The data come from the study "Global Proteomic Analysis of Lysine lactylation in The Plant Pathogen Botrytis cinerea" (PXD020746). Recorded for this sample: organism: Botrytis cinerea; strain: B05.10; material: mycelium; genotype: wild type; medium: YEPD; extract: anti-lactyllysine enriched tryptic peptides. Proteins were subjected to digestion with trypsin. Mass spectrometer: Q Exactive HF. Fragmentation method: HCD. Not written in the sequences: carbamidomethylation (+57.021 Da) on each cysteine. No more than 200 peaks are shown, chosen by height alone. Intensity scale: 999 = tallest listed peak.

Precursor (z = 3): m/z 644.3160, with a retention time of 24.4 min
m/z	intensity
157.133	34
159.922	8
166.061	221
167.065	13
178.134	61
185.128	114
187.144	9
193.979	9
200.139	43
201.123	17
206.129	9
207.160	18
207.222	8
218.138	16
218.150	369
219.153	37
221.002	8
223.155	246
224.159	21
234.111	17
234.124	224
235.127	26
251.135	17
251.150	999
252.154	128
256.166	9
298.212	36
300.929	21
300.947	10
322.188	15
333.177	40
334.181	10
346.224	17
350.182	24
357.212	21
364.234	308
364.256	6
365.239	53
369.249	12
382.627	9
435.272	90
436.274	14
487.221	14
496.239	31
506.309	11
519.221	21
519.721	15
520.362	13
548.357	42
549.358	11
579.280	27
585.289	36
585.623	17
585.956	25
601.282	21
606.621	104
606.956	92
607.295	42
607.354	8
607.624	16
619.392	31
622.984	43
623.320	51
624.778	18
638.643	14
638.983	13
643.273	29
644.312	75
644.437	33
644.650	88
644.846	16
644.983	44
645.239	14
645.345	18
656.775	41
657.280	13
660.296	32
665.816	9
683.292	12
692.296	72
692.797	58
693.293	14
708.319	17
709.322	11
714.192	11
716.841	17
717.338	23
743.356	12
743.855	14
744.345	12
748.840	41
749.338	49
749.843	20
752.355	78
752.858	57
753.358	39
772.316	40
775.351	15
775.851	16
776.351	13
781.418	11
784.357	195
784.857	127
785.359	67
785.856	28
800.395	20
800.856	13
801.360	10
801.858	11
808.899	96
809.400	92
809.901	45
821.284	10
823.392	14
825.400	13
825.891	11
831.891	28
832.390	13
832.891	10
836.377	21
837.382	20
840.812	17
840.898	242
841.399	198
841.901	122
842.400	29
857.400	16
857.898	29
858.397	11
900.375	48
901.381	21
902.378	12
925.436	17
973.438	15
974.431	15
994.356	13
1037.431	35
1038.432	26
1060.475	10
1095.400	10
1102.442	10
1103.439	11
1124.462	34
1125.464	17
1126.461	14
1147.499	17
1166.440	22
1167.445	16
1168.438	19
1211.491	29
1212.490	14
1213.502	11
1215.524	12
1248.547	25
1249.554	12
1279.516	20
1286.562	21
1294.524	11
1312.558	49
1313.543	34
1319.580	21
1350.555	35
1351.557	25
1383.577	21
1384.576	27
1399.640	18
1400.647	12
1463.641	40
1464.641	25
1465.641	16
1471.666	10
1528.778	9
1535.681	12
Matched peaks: 218.15 -> y2 +AK | 333.18 -> y3 +D | 496.24 -> y4 +Y | 772.32 -> y6 +EM(+15.99) | 900.38 -> y7 +Q | 1037.43 -> y8 +H | 519.22 -> y8²⁺ | 1124.46 -> y9 +S | 1211.49 -> y10 +S | 1312.56 -> y11 +T | 656.78 -> y11²⁺ | 1383.58 -> y12 +A | 692.30 -> y12²⁺ | 748.84 -> y13²⁺ +L | 784.36 -> y14²⁺ +A | 840.90 -> y15²⁺ +I | 606.62 -> y16³⁺ +H | 251.15 -> b2 +LH | 364.23 -> b3 +I | 435.27 -> b4 +A | 218.14 -> b4²⁺ | 548.36 -> b5 +L | 619.39 -> b6 +A | 857.40 -> b15²⁺ | 200.14 -> y2-H2O | 201.12 -> y2-NH3 | 579.28 -> y5-CH4SO | 708.32 -> y6-CH4SO | 836.38 -> y7-CH4SO | 973.44 -> y8-CH4SO | 487.22 -> y8-CH4SO²⁺ | 1060.48 -> y9-CH4SO | 1147.50 -> y10-CH4SO | 1248.55 -> y11-CH4SO | 1294.52 -> y11-H2O | 624.78 -> y11-CH4SO²⁺ | 1319.58 -> y12-CH4SO | 660.30 -> y12-CH4SO²⁺ | 683.29 -> y12-H2O²⁺ | 716.84 -> y13-CH4SO²⁺ | 752.36 -> y14-CH4SO²⁺ | 775.35 -> y14-H2O²⁺ | 808.90 -> y15-CH4SO²⁺ | 831.89 -> y15-H2O²⁺ | 346.22 -> b3-H2O | 223.16 -> a2 | 520.36 -> a5 | 622.98 -> parent-CH4SO³⁺ | 638.64 -> parent-NH3³⁺ | 644.31 -> parent³⁺ | 157.13 -> IA-CO internal | 185.13 -> IA internal | 256.17 -> ALA internal | 298.21 -> IAL internal | 322.19 -> HIA internal | 357.21 -> ALAT internal | 369.25 -> IALA internal | 219.15 -> y2+i | 224.16 -> a2+i | 252.15 -> b2+i | 334.18 -> y3+i | 365.24 -> b3+i | 436.27 -> b4+i | 519.72 -> y8²⁺+i | 549.36 -> b5+i | 606.96 -> y16³⁺+i | 607.30 -> y16³⁺+2i | 607.62 -> y16³⁺+3i | 623.32 -> parent-CH4SO³⁺+i | 638.98 -> parent-NH3³⁺+i | 644.65 -> parent³⁺+i | 644.98 -> parent³⁺+2i | 657.28 -> y11²⁺+i | 692.80 -> y12²⁺+i | 693.29 -> y12²⁺+2i | 709.32 -> y6-CH4SO+i | 717.34 -> y13-CH4SO²⁺+i | 749.34 -> y13²⁺+i | 749.84 -> y13²⁺+2i | 752.86 -> y14-CH4SO²⁺+i | 753.36 -> y14-CH4SO²⁺+2i | 775.85 -> y14-H2O²⁺+i | 776.35 -> y14-H2O²⁺+2i | 784.86 -> y14²⁺+i | 785.36 -> y14²⁺+2i | 785.86 -> y14²⁺+3i | 809.40 -> y15-CH4SO²⁺+i | 809.90 -> y15-CH4SO²⁺+2i | 832.39 -> y15-H2O²⁺+i | 832.89 -> y15-H2O²⁺+2i | 837.38 -> y7-CH4SO+i | 841.40 -> y15²⁺+i | 841.90 -> y15²⁺+2i | 842.40 -> y15²⁺+3i | 857.90 -> b15²⁺+i | 858.40 -> b15²⁺+2i | 901.38 -> y7+i | 902.38 -> y7+2i | 1038.43 -> y8+i | 1125.46 -> y9+i | 1126.46 -> y9+2i | 1212.49 -> y10+i | 1213.50 -> y10+2i | 1249.55 -> y11-CH4SO+i | 1384.58 -> y12+i
Ranked matches:
1) LHIALATSSHQEM(+15.99)YDAK	0.99
PTMs: oxidation on M13
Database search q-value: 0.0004
Precursor neutral mass: 1929.926 Da
Residues the ladder does not order: E12-M13, A16-K17